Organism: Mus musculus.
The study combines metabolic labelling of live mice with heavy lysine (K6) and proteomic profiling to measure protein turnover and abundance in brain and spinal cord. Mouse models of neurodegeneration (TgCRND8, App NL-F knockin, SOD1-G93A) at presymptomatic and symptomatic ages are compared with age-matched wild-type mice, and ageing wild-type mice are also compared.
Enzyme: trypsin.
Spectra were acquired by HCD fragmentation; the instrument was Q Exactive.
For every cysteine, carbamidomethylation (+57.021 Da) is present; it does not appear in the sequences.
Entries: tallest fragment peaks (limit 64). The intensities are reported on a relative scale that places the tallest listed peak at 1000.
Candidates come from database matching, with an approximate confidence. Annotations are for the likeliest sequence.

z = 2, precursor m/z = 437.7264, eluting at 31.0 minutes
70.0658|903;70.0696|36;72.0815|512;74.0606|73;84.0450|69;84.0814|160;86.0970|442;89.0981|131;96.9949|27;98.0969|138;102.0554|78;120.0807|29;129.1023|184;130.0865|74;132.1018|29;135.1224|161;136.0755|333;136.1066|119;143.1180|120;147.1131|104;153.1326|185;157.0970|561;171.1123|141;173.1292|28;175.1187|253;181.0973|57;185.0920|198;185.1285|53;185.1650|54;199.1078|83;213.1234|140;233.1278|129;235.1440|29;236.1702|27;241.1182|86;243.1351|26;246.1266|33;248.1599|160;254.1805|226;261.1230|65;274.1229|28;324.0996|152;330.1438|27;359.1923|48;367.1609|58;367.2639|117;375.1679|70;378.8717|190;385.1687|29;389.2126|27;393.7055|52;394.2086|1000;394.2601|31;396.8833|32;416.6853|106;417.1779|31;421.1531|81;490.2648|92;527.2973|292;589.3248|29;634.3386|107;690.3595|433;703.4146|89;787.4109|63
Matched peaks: 153.1326 y1 +K[Label:13C(6)], 254.1805 y2 +T, 367.2639 y3 +I, 527.2973 y4 +C, 690.3595 y5 +Y, 787.4109 y6 +P, 394.2086 y6^2, 185.0920 b2 +SP, 135.1224 y1-H2O, 136.1066 y1-NH3, 236.1702 y2-H2O, 330.1438 b3-H2O, 157.0970 a2, 233.1278 internal PY-CO, 246.1266 internal CI-CO, 261.1230 internal PY, 274.1229 internal CI, 324.0996 internal YC, 375.1679 internal CIT, 421.1531 internal PYC, 70.0658 P immonium, 74.0606 T immonium, 86.0970 L/I immonium, 136.0755 Y immonium
Likeliest peptide: SPYCITK[Label:13C(6)] [0.99]
Elemental formula: C32[13C]6H61N9O12S; Matched intensity: 61%; Bonds covered: 6 of 6; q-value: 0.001; Protein match: D-beta-hydroxybutyrate dehydrogenase, mitochondrial (Bdh1, Q80XN0); Position in protein: 206-212; Protein's organism: Mus musculus; Order taken from the database: none